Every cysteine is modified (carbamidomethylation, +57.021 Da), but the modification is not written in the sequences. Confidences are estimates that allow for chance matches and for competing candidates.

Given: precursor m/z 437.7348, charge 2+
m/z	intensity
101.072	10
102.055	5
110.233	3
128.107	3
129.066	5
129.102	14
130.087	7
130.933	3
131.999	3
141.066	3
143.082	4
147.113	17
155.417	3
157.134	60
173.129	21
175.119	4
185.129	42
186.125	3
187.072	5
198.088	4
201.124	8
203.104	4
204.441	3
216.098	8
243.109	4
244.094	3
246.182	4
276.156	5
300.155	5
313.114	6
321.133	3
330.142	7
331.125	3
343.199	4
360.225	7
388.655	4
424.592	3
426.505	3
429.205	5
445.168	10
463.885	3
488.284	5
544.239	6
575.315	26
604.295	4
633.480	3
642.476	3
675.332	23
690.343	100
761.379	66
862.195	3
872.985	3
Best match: LADSQNVK (99%)
Formula: C36H63N11O14 | Explained intensity: 73% | Backbone bonds with an ion: 7 of 7 | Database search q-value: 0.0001 | Precursor neutral mass: 873.455 Da | Order not shown by the fragments: none
Assigned peaks:
| m/z | ion |
|---|---|
| 101.072 | Imm-Q |
| 129.102 | y1-18 |
| 130.087 | y1-17 |
| 147.113 | y1 |
| 157.134 | a2 |
| 185.129 | b2 |
| 187.072 | internal-AD |
| 198.088 | internal-SQ-18 |
| 216.098 | internal-SQ |
| 243.109 | internal-QN |
| 246.182 | y2 |
| 300.155 | b3 |
| 313.114 | internal-DSQ-18 |
| 330.142 | internal-SQN |
| 331.125 | internal-DSQ |
| 343.199 | y3-17 |
| 360.225 | y3 |
| 445.168 | internal-DSQN |
| 488.284 | y4 |
| 575.315 | y5 |
| 690.343 | y6 |
| 761.379 | y7 |

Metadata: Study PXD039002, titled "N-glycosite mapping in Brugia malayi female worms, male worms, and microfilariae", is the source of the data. Sample: Brugia malayi. Conditions of this sample: material: whole worms; time: adult male; treatment: PNGase F deglycosylation in 18O water; extract: total tryptic peptides (no enrichment). Digestion: trypsin. MS instrument: Q Exactive.